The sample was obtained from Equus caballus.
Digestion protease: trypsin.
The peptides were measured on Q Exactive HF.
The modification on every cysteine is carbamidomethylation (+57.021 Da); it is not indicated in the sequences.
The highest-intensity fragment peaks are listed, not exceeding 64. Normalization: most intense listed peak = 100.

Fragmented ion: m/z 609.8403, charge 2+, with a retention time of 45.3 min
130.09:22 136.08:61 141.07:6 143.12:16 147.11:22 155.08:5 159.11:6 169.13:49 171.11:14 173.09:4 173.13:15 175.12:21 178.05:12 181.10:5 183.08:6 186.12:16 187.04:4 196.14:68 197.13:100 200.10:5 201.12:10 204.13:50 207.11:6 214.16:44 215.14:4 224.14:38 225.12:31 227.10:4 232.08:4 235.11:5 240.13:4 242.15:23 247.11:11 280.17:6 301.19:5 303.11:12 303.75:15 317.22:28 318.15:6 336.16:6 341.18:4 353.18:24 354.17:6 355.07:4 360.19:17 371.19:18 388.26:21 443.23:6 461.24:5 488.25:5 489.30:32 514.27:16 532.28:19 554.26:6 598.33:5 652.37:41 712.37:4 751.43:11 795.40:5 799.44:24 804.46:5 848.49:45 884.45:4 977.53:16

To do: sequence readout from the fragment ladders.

From precursor m/z 609.8403 and charge 2+, the neutral mass comes to 1217.666 Da.

y ladder (C-terminus first), start = water + proton (19.018):
y1 147.11: +128.09 = K
y2 204.13: +57.02 = G
y3 317.22: +113.09 = L/I
y4 388.26: +71.04 = A
y5 489.30: +101.04 = T
y6 652.37: +163.07 = Y
y7 751.43: +99.06 = V
y8 848.49: +97.06 = P
y9 977.53: +129.04 = E
Going from the last y ion to the whole peptide (MH+): 241.14 = a gap that may be L/I + Q (this step gives no order)

We read the b series from the N-terminus, starting from a proton (1.007):
b2 242.15: +241.14 = a gap that may be L/I + Q (this step gives no order)
b3 371.19: +129.04 = E

Reading, N- to C-terminus: [gap 241.14]EPVYTALGK (unresolved stretches are given as masses). Each L may be isoleucine.

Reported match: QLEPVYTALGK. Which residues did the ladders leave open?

241.14: QL, 241.143 by calculation
Calculated mass 1217.666 Da; observed 1217.666 Da.

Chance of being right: 0.99
Peak identities: y1 147.11; y2 204.13; y3 317.22; y4 388.26; y5 489.30; y6 652.37; y7 751.43; y8 848.49; y9 977.53; b2 242.15; b3 371.19; y1-NH3 130.09; y2-H2O 186.12; b2-H2O 224.14; b2-NH3 225.12; b3-H2O 353.18; b3-NH3 354.17; b6-H2O 712.37; b8-H2O 884.45; a2 214.16; int LG-CO 143.12; int TA-H2O 155.08; int PV-CO 169.13; int LG 171.11; int TA 173.09; int PV 197.13; int EP 227.10; int YTA-H2O 318.15; int YTA 336.16; int PVY 360.19; int PVYT 461.24; int PVYTA 532.28; imm Y 136.08